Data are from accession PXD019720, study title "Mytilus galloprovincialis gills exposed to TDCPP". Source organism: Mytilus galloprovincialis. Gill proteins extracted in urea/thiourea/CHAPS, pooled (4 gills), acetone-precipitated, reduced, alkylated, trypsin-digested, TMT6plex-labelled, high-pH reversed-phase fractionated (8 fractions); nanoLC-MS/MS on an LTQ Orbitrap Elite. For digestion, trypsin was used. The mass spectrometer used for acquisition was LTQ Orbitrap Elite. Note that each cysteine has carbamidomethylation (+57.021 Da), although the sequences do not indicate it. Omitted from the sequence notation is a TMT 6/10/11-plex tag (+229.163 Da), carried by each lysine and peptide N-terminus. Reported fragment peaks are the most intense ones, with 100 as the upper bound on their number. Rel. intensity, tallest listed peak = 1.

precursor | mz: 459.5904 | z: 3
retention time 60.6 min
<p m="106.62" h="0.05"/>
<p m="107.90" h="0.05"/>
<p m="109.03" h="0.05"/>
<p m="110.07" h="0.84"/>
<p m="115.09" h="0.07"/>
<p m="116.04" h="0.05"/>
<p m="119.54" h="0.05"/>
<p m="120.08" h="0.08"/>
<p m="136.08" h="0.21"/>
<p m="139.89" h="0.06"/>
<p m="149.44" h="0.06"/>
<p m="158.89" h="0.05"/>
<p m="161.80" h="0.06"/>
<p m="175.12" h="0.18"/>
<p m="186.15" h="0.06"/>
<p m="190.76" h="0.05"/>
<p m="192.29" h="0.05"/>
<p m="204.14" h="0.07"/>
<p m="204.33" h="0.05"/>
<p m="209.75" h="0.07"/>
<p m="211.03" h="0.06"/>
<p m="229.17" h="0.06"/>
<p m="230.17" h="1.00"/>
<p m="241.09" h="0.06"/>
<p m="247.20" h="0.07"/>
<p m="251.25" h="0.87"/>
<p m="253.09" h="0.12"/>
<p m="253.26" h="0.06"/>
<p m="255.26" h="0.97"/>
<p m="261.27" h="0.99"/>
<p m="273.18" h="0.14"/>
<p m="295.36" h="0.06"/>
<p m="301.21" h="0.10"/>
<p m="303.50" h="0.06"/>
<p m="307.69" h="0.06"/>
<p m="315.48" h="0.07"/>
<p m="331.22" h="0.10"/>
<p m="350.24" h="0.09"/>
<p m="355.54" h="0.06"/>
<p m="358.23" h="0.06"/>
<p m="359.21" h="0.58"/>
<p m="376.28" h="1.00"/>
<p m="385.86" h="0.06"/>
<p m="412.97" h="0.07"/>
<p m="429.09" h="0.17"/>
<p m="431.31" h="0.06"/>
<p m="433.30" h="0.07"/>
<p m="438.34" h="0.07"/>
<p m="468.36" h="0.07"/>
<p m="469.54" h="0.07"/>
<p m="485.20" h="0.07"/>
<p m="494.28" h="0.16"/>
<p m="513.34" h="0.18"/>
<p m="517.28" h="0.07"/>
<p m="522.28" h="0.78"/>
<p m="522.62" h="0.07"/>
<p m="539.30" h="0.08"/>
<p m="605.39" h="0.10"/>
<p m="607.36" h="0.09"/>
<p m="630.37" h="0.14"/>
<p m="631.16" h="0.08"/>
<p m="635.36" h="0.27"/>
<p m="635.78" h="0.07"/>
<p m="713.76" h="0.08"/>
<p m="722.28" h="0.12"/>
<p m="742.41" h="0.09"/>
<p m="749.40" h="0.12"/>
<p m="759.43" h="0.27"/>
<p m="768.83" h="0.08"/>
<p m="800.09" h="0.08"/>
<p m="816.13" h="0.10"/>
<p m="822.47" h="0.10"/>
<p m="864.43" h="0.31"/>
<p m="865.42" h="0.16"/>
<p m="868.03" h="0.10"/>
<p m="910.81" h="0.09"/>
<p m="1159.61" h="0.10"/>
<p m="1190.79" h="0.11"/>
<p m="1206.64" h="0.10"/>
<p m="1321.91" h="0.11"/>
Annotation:
ion	m/z
y1 +K	376.28
y2 +H	513.34
y4 +ND	742.41
b1 +E	359.21
b2 +Y	522.28
b3 +L	635.36
b4 +N	749.40
b5 +D	864.43
a1	331.22
a2	494.28
a3	607.36
H immonium	110.07
Y immonium	136.08
tag ion	230.17
Likeliest peptide: EYLNDHK (almost certain)
Modifications: only the fixed ones
Monoisotopic mass: 1375.7502 Da
Matched intensity: 42%
Backbone bonds with an ion: 6 of 6
Precursor neutral mass: 1375.749 Da
Order not fixed by the main ion series: none